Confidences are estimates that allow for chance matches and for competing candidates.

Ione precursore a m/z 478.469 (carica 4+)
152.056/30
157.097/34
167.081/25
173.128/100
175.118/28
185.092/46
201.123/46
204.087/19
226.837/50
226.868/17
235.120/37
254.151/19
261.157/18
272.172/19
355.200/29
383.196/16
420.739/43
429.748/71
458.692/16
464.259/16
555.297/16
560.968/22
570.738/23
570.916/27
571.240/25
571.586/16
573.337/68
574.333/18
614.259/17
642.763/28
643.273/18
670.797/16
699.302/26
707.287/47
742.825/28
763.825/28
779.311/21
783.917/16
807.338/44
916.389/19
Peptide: LSPSLGESSHHVC[Glutathione]PR (prob. 85%)
PTMs: glutathionylation on C13; Calculated monoisotopic mass: 1909.8411 Da; Bond coverage: 10 of 14
Peak identities: 175.12 y1, 272.17 y2, 779.31 y4, 916.39 y5, 458.69 y5++, 570.74 y7++, 614.26 y8++, 707.29 y10++, 763.83 y11++, 807.34 y12++, 570.92 y13+++, 201.12 b2, 173.13 a2, 355.20 internal PSLG, 571.24 y7++ isotope

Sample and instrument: Derived from Escherichia coli. The sample: material: cells. Enzyme used for proteolysis: trypsin. Acquired with HCD fragmentation.